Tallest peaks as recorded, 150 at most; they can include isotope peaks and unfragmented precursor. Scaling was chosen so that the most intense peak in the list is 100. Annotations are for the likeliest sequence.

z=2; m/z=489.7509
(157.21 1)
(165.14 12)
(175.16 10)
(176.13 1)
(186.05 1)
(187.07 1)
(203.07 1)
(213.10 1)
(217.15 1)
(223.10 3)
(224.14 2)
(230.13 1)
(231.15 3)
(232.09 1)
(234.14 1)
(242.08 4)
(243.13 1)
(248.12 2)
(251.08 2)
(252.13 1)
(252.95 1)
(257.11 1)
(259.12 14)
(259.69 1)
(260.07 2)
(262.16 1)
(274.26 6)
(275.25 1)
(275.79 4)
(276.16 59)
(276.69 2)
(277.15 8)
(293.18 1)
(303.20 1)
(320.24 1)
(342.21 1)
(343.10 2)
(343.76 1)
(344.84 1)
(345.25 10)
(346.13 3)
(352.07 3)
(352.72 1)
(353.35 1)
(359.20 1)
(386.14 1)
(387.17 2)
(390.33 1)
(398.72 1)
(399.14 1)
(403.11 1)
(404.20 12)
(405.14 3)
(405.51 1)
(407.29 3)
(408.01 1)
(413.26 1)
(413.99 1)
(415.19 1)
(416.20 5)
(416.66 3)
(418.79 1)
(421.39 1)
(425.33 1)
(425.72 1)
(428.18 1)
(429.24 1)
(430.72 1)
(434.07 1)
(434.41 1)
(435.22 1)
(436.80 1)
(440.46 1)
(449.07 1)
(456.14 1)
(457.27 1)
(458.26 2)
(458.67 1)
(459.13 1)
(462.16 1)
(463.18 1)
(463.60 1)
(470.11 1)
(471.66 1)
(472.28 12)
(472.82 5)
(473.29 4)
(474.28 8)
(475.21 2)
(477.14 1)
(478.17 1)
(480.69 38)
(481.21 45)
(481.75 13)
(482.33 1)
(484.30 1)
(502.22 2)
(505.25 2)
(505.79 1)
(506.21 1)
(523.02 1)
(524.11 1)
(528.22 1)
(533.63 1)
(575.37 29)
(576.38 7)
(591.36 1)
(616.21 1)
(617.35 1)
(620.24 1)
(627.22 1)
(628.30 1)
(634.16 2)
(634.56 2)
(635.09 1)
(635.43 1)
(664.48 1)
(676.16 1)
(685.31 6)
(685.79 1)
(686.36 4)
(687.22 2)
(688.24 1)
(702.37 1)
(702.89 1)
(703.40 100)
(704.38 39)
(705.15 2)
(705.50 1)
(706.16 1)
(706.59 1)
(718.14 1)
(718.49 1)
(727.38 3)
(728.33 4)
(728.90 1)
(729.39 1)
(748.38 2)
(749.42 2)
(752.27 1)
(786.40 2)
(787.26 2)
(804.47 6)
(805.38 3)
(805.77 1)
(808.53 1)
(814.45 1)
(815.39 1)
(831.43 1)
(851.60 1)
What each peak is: 175.16 (y1), 248.12 (a2), 259.12 (b2-17), 274.26 (y2), 276.16 (b2), 345.25 (y3), 387.17 (b3-17), 404.20 (b3), 405.14 (b3 iso1), 416.20 (y7^2), 474.28 (y4), 475.21 (y4 iso1), 481.21 (precursor-18^2), 505.25 (b4), 575.37 (y5), 576.38 (y5 iso1), 685.31 (y6-18), 703.40 (y6), 704.38 (y6 iso1), 786.40 (b7-18), 787.26 (b7-18 iso1), 804.47 (b7), 805.38 (b7 iso1)
Peptide: FQQTEAVR
Confidence: 99%
Molecular formula: C42H67N13O14; Calculated monoisotopic mass: 977.4930 Da; Error: -5.9 ppm; Bonds covered: 7 of 7; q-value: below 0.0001; Species: Prymnesium parvum; Neutral mass: 977.487 Da

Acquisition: Sample: Prymnesium parvum. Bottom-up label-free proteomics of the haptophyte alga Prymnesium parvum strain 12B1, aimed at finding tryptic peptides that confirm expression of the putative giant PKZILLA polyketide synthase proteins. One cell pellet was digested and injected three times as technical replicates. Conditions of this sample: strain: 12B1; material: lyophilized cell pellet; extract: tryptic peptides (urea/SDS lysate). The peptides come from proteins digested with trypsin. Setup: Orbitrap Fusion, CID. Fragment m/z values are accurate only to about 0.5.